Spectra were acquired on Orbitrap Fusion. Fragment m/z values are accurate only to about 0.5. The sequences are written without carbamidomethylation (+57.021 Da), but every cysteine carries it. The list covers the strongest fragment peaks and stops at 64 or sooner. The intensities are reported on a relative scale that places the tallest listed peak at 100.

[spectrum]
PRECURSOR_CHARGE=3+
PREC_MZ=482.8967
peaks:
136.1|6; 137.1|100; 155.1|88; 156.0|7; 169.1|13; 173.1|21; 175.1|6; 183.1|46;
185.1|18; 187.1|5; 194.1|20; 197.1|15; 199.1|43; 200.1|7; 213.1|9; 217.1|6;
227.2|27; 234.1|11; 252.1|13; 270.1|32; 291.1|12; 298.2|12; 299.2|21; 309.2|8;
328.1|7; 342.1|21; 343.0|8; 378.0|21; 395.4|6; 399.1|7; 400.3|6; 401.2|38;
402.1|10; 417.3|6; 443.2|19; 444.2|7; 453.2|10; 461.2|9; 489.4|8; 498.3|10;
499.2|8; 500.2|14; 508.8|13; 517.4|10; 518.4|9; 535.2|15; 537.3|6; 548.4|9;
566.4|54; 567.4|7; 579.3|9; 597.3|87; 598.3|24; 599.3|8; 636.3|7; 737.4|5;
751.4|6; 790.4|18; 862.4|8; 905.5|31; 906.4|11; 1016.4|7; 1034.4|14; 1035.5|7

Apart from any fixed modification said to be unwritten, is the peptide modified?
Yes, this peptide has a heavy SILAC label on K8 and a heavy SILAC label on K13.

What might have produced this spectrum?
1. EADPEDGK[+8.0142]PVMDK[+8.0142], 0.99

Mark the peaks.
y1 = 155.1 | y2 = 270.1 | y3 = 401.2 | y4 = 500.2 | y5 = 597.3 | y5^2 = 299.2 | y7 = 790.4 | y8 = 905.5 | y8^2 = 453.2 | y9 = 1034.4 | y10^2 = 566.4 | y10^3 = 378.0 | y1-H2O = 137.1 | y2-H2O = 252.1 | y5-H2O = 579.3 | y9-H2O^2 = 508.8 | b2-H2O = 183.1 | a2 = 173.1 | y3 isotope = 402.1 | y5 isotope = 598.3 | y8 isotope = 906.4 | y9 isotope = 1035.5

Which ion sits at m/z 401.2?
Peak m/z 401.2 -> y3: the last 3 residues (MDK), charge 1+.

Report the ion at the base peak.
The ion observed at m/z 137.1 is y1-H2O. It represents the last residue (K), charge 1+ after loss of water.

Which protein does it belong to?
Calpastatin (CAST, P20810), residues 445 to 457.